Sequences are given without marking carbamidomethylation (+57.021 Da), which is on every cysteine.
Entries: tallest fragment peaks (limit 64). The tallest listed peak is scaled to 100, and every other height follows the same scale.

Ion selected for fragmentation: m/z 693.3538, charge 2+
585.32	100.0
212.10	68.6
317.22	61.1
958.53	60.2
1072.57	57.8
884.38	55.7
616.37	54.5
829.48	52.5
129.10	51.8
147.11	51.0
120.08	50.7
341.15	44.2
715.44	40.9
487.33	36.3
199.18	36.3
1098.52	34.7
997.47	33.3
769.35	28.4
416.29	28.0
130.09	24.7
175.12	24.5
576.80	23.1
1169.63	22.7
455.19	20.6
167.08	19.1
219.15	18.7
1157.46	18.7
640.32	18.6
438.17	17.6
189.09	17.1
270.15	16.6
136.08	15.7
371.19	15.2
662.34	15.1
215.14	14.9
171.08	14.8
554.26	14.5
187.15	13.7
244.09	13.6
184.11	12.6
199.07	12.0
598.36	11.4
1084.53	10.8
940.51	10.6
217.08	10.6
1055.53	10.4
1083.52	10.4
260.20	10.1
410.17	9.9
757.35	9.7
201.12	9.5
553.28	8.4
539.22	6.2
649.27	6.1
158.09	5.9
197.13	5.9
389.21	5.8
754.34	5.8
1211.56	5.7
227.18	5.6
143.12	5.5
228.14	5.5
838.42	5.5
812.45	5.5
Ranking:
1. ESPNENVEAVGLK | 0.99
Mods: none
Matched intensity: 62%
Cleavages seen: 11 of 12
Precursor neutral mass: 1384.693 Da
Order taken from the database: E1-S2
Assignments: 129.10 -> y1-H2O, 130.09 -> y1-NH3, 147.11 -> y1, 184.11 -> PN-CO internal, 189.09 -> a2, 199.07 -> b2-H2O, 212.10 -> PN internal, 217.08 -> b2, 228.14 -> AVG internal, 244.09 -> NE internal, 260.20 -> y2, 317.22 -> y3, 341.15 -> PNE internal, 410.17 -> b4-H2O, 416.29 -> y4, 455.19 -> PNEN internal, 487.33 -> y5, 539.22 -> b5-H2O, 554.26 -> PNENV internal, 576.80 -> y11-NH3(2+), 585.32 -> y11(2+), 598.36 -> y6-H2O, 616.37 -> y6, 715.44 -> y7, 812.45 -> y8-NH3, 829.48 -> y8, 940.51 -> y9-H2O, 958.53 -> y9, 1072.57 -> y10, 1169.63 -> y11

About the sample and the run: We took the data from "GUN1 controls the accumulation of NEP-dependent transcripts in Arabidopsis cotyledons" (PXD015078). organism=Arabidopsis thaliana. Sample conditions: strain: Col-0; genotype: wild type; material: seedlings (cotyledons); treatment: lincomycin; time: 6 days after sowing; extract: soluble protein fraction. The proteins were cleaved with trypsin. The instrument in this experiment was Q Exactive.